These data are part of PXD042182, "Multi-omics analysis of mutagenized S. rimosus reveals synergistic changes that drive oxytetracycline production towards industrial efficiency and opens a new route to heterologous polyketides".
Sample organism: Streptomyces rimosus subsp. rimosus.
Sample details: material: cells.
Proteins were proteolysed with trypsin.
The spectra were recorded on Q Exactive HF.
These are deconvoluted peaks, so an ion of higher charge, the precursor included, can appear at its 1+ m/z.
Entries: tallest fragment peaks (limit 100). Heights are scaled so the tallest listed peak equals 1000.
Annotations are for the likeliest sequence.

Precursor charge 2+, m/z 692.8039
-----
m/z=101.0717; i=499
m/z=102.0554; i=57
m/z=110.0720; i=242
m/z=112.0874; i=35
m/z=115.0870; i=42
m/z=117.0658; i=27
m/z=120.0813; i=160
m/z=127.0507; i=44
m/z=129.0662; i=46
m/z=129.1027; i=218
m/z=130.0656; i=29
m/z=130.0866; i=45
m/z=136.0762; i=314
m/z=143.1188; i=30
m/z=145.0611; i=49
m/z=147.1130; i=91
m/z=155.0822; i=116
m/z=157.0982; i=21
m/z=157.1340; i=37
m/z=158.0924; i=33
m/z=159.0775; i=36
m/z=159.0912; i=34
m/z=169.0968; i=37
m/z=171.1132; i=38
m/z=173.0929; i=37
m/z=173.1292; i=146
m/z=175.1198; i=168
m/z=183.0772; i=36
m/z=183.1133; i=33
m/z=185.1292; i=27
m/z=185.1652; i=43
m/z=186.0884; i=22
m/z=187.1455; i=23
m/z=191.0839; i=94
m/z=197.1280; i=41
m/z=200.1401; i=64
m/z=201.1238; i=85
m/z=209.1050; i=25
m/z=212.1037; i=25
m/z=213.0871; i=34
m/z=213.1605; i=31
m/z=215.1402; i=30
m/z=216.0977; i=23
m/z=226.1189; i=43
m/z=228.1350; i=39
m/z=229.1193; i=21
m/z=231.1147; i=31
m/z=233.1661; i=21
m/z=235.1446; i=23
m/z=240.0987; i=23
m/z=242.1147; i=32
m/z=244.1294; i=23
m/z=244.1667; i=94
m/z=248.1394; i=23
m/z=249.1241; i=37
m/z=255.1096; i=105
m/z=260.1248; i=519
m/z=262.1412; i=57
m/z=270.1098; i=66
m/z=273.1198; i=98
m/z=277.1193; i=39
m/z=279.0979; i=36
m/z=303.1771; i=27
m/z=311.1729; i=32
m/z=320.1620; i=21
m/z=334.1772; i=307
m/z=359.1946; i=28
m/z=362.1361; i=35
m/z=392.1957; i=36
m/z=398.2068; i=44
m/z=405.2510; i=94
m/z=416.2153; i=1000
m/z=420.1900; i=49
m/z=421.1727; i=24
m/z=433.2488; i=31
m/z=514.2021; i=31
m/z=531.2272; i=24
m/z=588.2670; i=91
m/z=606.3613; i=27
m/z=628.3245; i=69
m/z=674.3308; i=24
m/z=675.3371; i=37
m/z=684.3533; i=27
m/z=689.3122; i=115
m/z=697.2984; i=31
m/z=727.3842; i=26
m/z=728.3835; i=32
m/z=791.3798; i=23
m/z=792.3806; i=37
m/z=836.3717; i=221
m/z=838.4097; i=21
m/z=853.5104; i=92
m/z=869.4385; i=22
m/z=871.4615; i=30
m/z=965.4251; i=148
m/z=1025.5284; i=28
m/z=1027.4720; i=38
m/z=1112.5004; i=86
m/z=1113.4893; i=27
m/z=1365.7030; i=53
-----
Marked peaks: 147.11 -> y1 +K, 262.14 -> y2 +D, 416.22 -> y4 +PG, 588.27 -> y6 +GD, 689.31 -> y7 +T, 836.37 -> y8 +F, 965.43 -> y9 +E, 1112.50 -> y10 +F, 145.06 -> b2 +GS, 273.12 -> b3 +Q, 420.19 -> b4 +F, 129.10 -> y1-H2O, 130.09 -> y1-NH3, 244.13 -> y2-H2O, 398.21 -> y4-H2O, 127.05 -> b2-H2O, 255.11 -> b3-H2O, 531.23 -> b5-H2O, 117.07 -> a2, 392.20 -> a4, 270.11 -> internal GDP, 421.17 -> internal FTGD, 101.07 -> immonium Q, 102.06 -> immonium E, 120.08 -> immonium F
Rank 1: GSQFEFTGDPGDK (prob. 99%)
Modifications: none
Monoisotopic mass: 1383.5943 Da
Error: -0.7 ppm
Explained intensity: 44%
Backbone bonds with an ion: 9 of 12
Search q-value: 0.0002
Taxon: Streptomyces rimosus
Measured neutral mass: 1383.593 Da
Residues the ladder does not order: G1-S2, G8-D9, P10-G11